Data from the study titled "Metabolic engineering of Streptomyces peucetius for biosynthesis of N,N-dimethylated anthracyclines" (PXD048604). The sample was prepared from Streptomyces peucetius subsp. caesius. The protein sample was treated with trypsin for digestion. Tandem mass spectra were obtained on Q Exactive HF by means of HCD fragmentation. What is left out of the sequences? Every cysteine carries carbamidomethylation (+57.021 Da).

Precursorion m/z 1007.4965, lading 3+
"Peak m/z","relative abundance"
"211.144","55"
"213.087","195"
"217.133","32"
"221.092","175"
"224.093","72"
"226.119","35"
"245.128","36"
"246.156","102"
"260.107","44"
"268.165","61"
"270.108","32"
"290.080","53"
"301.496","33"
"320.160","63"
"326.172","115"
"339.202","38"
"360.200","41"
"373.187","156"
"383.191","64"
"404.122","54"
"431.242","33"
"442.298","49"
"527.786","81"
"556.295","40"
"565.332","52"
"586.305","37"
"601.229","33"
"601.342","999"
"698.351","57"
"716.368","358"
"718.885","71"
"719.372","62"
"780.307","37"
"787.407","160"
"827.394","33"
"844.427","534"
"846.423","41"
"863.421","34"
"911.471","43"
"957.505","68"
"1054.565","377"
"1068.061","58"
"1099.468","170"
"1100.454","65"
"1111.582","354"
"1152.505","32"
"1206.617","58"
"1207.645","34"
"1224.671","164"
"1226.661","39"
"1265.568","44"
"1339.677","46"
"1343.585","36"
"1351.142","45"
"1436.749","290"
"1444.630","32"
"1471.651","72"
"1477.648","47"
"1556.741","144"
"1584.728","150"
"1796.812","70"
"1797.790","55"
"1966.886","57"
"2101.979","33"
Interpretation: GYVCENYGRPFQLPDLGPIGAN[Deamidated]GLANAR (confidence 99%)
Theoretical neutral mass: 3019.4610 Da; Precursor error: +2.2 ppm; Intensity explained: 87%; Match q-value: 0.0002; Neutral mass: 3019.468 Da
Assigned peaks: 246.156 is y2, 360.200 is y3, 431.242 is y4, 601.342 is y6, 716.368 is y7, 787.407 is y8, 844.427 is y9, 957.505 is y10, 1054.565 is y11, 527.786 is y11²⁺, 1111.582 is y12, 556.295 is y12²⁺, 1224.671 is y13, 1339.677 is y14, 1436.749 is y15, 718.885 is y15²⁺, 1068.061 is y21²⁺, 1206.617 is y23²⁺, 1351.142 is y25²⁺, 221.092 is b2, 320.160 is b3, 1099.468 is b9, 1343.585 is b11, 1471.651 is b12, 1584.728 is b13, 1796.812 is b15, 1966.886 is b17, 827.394 is y9-NH3, 1207.645 is y13-NH3, 1556.741 is a13, 211.144 is internal LP, 213.087 is internal PD, 217.133 is internal PF-CO, 245.128 is internal PF, 260.107 is internal VC, 268.165 is internal LGP, 290.080 is internal CE, 326.172 is internal LPD, 339.202 is internal QLP, 373.187 is internal PFQ, 383.191 is internal PDLG, 404.122 is internal CEN, 698.351 is internal PFQLPD